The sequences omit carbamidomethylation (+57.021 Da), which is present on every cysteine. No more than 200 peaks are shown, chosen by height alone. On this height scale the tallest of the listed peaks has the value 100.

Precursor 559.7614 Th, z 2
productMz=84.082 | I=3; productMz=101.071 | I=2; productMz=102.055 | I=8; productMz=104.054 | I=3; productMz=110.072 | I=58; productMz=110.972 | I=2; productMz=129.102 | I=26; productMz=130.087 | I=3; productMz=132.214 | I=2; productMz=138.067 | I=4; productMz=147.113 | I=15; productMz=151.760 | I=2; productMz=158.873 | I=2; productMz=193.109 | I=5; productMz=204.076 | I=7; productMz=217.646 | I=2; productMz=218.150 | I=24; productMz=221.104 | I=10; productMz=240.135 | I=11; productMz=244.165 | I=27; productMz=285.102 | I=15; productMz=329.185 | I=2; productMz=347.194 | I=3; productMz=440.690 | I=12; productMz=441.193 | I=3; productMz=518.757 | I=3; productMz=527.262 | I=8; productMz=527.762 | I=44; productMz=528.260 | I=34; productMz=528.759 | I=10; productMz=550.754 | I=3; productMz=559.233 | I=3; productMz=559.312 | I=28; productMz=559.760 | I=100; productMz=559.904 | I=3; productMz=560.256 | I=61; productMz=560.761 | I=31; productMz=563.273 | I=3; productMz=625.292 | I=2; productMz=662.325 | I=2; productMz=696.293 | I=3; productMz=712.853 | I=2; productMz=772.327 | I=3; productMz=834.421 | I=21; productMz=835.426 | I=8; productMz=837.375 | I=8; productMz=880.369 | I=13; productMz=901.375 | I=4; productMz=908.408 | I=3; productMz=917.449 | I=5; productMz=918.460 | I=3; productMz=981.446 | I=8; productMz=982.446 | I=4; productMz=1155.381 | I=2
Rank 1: HM[+15.9949]ATVSEEAK
Match confidence: high
Competing matches: -
Chemical formula: C45H75N13O18S; Calculated mass: 1117.5074 Da; Precursor mass error: +0.8 ppm; Intensity explained: 63%; From protein: BCL-6 corepressor-like protein 1 (BCORL1, Q5H9F3); Location: 1426-1435; Taxon: Homo sapiens; Measured neutral mass: 1117.508 Da; Stretches of unproven order: A3-T4, S6-E7
Annotation:
imm K-NH3	84.082
imm E	102.055
imm M	104.054
imm H	110.072
y(1)-H2O	129.102
y(1)-NH3	130.087
y(1)	147.113
y(2)	218.150
b(2)-CH4SO	221.104
b(2)	285.102
y(3)-H2O	329.185
y(3)	347.194
precursor-CH4SO²⁺	527.762
precursor-CH4SO²⁺ iso1	528.260
precursor-CH4SO²⁺ iso2	528.759
precursor-H2O²⁺	550.754
precursor²⁺	559.760
y(5)	563.273
y(6)	662.325
b(7)	772.327
y(8)	834.421
y(8) iso1	835.426
b(8)-CH4SO	837.375
b(8)	901.375
b(9)-CH4SO	908.408
y(9)	981.446
y(9) iso1	982.446

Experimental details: This sample is of Homo sapiens origin. Sample details: strain: U2OS; treatment: hydroxyurea; time: 2 h; extract: His10-SUMO-2 conjugate purification (denaturing). The peptides come from proteins digested with trypsin. The method of fragmentation was HCD.